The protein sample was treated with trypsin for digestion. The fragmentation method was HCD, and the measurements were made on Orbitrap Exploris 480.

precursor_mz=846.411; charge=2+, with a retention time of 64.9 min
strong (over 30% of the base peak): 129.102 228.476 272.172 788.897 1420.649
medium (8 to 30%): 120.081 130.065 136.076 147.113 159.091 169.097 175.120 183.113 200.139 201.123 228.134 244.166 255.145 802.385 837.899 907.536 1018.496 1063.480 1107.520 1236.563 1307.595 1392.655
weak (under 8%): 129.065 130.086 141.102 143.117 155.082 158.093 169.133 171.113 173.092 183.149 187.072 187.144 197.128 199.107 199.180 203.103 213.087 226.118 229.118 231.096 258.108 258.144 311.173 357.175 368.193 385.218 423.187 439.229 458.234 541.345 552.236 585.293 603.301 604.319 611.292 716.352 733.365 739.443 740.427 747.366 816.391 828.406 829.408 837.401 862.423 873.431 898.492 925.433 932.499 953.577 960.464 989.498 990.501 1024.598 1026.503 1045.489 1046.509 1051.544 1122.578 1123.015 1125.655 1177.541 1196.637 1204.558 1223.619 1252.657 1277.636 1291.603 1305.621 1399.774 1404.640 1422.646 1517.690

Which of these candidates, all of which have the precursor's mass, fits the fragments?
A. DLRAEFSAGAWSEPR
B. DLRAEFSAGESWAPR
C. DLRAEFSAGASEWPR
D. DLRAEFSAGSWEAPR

Candidate A. A count of matched b and y ions gives 17 for A, 14 for B, 15 for C and 14 for D.

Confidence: 0.99
Ion assignments:
y14^2 788.897
y2 272.172
b13 1420.649
y2-17 255.145
y1 175.120
immonium F 120.081
y10 1107.520
y12 1307.595
a13 1392.655
immonium W 159.091
prec-17^2 837.899
a2 201.123
b10 1018.496
y7 802.385
y11 1236.563
y9 960.464
prec-18^2 837.401
y8 873.431
y1-17 158.093
b11 1204.558
b5 585.293
a10 990.501
b12 1291.603
b2 229.118
b3 385.218
b4-17 439.229
b14 1517.690
int AG 129.065
b3-17 368.193